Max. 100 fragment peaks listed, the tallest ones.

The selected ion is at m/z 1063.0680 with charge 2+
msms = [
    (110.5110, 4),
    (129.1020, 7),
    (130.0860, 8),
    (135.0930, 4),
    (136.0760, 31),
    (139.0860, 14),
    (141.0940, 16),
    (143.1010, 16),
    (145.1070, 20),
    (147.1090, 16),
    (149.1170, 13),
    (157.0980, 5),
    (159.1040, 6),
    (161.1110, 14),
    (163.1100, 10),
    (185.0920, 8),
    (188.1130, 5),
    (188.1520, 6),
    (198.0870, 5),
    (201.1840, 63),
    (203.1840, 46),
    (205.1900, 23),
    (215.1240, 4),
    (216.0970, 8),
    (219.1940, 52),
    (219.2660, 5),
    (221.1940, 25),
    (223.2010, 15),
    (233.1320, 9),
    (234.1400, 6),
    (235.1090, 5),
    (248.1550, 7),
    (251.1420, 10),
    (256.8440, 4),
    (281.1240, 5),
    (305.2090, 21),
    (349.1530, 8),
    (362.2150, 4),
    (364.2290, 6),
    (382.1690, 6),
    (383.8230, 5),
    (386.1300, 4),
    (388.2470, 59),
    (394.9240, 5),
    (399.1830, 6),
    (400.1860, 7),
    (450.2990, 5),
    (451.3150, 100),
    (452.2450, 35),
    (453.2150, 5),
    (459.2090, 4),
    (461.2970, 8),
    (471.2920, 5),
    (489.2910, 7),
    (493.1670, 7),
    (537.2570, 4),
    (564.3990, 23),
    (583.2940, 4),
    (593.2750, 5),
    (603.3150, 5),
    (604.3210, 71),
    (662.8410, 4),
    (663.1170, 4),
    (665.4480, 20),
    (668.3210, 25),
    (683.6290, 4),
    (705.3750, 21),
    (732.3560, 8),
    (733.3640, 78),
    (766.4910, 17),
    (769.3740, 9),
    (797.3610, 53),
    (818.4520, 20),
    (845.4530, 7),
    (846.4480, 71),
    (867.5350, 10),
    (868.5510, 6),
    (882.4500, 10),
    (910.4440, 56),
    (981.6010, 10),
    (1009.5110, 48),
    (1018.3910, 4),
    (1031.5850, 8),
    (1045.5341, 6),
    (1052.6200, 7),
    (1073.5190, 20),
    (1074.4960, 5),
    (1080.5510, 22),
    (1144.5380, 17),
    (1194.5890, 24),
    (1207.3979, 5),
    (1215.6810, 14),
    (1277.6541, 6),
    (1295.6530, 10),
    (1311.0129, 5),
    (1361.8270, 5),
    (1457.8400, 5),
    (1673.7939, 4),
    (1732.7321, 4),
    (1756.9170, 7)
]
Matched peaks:
136.0760 imm Y
305.2090 whole tag
451.3150 y1
452.2450 b1
459.2090 int TDEI
489.2910 b2-CH4SO
564.3990 y2
604.3210 b3-CH4SO
665.4480 y3
668.3210 b3
733.3640 b4-CH4SO
766.4910 y4
797.3610 b4
846.4480 b5-CH4SO
867.5350 y5
882.4500 a5
910.4440 b5
1009.5110 b6-CH4SO
1052.6200 y7
1073.5190 b6
1080.5510 b7-CH4SO
1144.5380 b7
1194.5890 b8-CH4SO
1215.6810 y8
Peptide call: [iTRAQ8plex]-M[Oxidation]TDEIYANTTTIK[iTRAQ8plex]
Match confidence: firm
Formula: C78[13C]14H153N21[15N]2O31S; Mass error: -0.9 ppm; Matched intensity: 50%; Cleavages seen: 11 of 12; From protein: UDP-Glucose-Pyrophosphorylase/Phosphoglucomutase (UGP/PGM, B7GE51); Residues: 618-630; Order not fixed by the main ion series: T2-D3

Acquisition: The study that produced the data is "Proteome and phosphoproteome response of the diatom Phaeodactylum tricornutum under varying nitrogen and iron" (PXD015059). The sample under study is from Phaeodactylum tricornutum. The sample: material: cells. Proteins were subjected to digestion with trypsin. Mass spectrometer: LTQ Orbitrap Velos.